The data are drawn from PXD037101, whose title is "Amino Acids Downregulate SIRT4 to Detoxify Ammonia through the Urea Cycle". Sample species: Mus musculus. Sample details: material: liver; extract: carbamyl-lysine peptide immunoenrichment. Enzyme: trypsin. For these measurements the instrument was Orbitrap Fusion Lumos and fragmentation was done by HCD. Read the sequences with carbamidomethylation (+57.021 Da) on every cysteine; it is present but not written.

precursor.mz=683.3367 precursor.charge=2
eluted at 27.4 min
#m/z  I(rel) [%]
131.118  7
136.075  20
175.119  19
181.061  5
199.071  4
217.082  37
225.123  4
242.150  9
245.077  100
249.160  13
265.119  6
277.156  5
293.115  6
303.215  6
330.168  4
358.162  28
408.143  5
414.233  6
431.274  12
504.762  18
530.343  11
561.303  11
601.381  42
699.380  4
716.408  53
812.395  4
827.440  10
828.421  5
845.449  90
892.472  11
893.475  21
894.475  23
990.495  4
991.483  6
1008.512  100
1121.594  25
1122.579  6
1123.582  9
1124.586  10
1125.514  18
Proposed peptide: DELYEDAVQKR
Conf.: 0.99
Calculated monoisotopic mass: 1364.6572 Da | Error: +1.2 ppm | Source protein: Peroxisomal acyl-coenzyme A oxidase 2 (Acox2, Q9QXD1) | Position in protein: 74-84 | Precursor neutral mass: 1364.659 Da
What each peak is: y1+ = 175.119 | y2+ = 303.215 | y3+ = 431.274 | y4+ = 530.343 | y5+ = 601.381 | y6+ = 716.408 | y7+ = 845.449 | y8+ = 1008.512 | y8++ = 504.762 | y9+ = 1121.594 | y9++ = 561.303 | b2+ = 245.077 | b3+ = 358.162 | y6-NH3+ = 699.380 | y7-H2O+ = 827.440 | y7-NH3+ = 828.421 | y8-H2O+ = 990.495 | y8-NH3+ = 991.483 | a2+ = 217.082 | a3+ = 330.168 | internal LY-CO = 249.160 | internal YE-CO = 265.119 | internal LY = 277.156 | internal YE = 293.115 | internal YED = 408.143 | immonium Y = 136.075